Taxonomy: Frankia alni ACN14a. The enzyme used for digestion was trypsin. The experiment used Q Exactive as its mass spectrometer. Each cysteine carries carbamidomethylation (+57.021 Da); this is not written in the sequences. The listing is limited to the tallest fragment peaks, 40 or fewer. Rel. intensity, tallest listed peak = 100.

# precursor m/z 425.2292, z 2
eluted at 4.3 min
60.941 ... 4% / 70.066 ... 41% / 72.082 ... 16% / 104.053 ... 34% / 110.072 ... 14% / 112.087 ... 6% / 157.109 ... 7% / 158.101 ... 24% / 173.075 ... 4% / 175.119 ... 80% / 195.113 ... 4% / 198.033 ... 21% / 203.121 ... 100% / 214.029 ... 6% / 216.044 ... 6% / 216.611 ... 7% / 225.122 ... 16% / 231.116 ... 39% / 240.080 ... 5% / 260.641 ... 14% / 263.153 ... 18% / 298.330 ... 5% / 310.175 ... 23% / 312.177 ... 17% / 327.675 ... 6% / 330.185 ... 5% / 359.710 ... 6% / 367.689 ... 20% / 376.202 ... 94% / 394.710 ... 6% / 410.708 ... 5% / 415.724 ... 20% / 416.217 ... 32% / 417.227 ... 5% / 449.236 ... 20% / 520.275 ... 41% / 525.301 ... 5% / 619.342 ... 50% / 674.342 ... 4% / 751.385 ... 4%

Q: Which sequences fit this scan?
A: MVVAHHR
How sure: 0.99
Also possible: none close

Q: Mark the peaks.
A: 72.082 [immonium V]; 104.053 [immonium M]; 110.072 [immonium H]; 112.087 [immonium R-NH3]; 157.109 [y(1)-H2O]; 175.119 [y(1)]; 203.121 [a(2)]; 231.116 [b(2)]; 260.641 [y(4)++]; 310.175 [y(5)++]; 312.177 [y(2)]; 330.185 [b(3)]; 359.710 [y(6)++]; 449.236 [y(3)]; 520.275 [y(4)]; 619.342 [y(5)]

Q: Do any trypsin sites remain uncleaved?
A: No site was missed.

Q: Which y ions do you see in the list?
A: y1, y2, y3, y4, y5 and y6.

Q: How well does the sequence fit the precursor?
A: Referenced to the computed m/z of 425.2292, the error is -0.1 ppm.